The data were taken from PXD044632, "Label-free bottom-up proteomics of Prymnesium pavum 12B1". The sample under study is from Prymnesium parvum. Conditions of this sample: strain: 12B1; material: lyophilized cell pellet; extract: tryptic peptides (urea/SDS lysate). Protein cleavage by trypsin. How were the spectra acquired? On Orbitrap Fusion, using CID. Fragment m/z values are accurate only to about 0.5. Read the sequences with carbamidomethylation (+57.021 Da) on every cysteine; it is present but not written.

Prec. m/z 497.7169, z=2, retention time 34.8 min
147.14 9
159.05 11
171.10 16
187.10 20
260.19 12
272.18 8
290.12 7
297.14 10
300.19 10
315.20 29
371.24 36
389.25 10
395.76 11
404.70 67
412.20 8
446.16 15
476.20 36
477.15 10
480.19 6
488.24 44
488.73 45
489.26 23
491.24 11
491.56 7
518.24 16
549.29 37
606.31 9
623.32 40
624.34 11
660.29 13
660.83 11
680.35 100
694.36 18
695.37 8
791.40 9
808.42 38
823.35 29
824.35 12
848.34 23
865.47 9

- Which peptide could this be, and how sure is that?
  DAQMCELK
Confidence: very strong, 99%

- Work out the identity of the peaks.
  147.14 -> y1 | 159.05 -> a2 | 187.10 -> b2 | 260.19 -> y2 | 297.14 -> b3-H2O | 315.20 -> b3 | 371.24 -> y3-H2O | 389.25 -> y3 | 404.70 -> y6++ | 446.16 -> b4 | 488.73 -> p-H2O++ | 549.29 -> y4 | 606.31 -> b5 | 680.35 -> y5 | 791.40 -> y6-NH3 | 808.42 -> y6 | 848.34 -> b7

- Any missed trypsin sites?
  None.

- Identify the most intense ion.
  The m/z 680.35 peak is y5, meaning the last 5 residues (MCELK), charge 1+.

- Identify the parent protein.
  Mesencephalic astrocyte-derived neurotrophic factor homolog (AB1Y20_011520, A0AB34IIG2), residues 123 to 130.

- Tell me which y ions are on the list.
  y1, y2, y3, y4, y5 and y6.